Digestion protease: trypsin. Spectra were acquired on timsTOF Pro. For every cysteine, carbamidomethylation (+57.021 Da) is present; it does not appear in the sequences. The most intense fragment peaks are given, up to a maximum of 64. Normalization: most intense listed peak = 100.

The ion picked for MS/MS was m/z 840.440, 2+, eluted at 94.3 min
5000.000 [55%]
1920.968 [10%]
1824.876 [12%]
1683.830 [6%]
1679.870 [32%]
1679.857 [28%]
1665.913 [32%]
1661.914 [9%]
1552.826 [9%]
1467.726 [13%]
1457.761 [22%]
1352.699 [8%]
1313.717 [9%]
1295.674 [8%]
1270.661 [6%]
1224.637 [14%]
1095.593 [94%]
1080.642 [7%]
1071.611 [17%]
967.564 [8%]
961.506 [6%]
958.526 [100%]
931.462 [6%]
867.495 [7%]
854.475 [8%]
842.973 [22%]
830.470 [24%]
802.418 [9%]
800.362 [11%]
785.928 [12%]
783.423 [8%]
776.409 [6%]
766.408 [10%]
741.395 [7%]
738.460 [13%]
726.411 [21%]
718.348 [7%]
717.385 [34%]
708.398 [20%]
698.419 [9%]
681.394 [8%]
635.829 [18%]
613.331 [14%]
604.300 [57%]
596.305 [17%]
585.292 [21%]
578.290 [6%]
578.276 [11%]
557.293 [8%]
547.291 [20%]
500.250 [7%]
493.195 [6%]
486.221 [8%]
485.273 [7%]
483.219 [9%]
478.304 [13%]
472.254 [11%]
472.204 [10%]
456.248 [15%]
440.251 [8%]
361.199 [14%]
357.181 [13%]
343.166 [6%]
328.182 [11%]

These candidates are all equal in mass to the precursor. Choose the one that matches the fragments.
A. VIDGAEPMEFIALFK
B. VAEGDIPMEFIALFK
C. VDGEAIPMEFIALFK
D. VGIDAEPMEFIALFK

A, i.e. VIDGAEPMEFIALFK. Count the b and y ions that match: 10 for A, 7 for B, 6 for C and 8 for D.

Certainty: 99%
Peak assignments: 478.304 = y4, 738.460 = y6 +FI, 867.495 = y7 +E, 1095.593 = y9 +PM, 1224.637 = y10 +E, 1295.674 = y11 +A, 1352.699 = y12 +G, 1467.726 = y13 +D, 456.248 = b5, 585.292 = b6 +E, 557.293 = a6, 1679.870 = prec, 357.181 = int(IDGA)